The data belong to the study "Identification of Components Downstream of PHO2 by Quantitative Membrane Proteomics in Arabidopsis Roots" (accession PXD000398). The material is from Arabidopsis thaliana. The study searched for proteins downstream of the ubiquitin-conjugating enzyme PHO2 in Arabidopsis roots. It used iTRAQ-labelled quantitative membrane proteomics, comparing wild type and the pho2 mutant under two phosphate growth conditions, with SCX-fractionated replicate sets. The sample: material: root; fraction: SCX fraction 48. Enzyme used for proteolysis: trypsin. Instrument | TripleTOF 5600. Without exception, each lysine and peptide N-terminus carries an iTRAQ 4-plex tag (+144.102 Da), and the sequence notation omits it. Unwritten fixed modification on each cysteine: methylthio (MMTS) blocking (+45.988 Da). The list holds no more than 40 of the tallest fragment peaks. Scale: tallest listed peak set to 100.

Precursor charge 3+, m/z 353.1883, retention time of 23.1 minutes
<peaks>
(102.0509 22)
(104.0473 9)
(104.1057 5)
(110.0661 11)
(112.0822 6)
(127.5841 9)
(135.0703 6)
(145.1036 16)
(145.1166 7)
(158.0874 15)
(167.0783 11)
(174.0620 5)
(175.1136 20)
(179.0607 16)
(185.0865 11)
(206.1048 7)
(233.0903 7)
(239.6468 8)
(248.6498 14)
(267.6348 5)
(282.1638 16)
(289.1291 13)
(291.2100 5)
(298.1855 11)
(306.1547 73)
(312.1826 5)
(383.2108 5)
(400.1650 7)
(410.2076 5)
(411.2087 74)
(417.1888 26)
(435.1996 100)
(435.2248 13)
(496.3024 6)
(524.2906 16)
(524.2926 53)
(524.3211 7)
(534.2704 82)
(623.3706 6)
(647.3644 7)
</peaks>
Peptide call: HELVEMR - 98%
Mods: only the fixed ones; Theoretical neutral mass: 1056.5508 Da; Precursor mass error: -7.3 ppm; Share of listed intensity explained: 65%; Backbone bonds with an ion: 5 of 6; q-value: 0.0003; Order not fixed by the main ion series: M6-R7
Ions assigned: b2++ = 206.1048; y4++ = 267.6348; b1 = 282.1638; y2-NH3 = 289.1291; y2 = 306.1547; b4++ = 312.1826; a2 = 383.2108; b2 = 411.2087; y3-H2O = 417.1888; y3 = 435.1996; a3 = 496.3024; b3 = 524.2926; y4 = 534.2704; b4 = 623.3706; y5 = 647.3644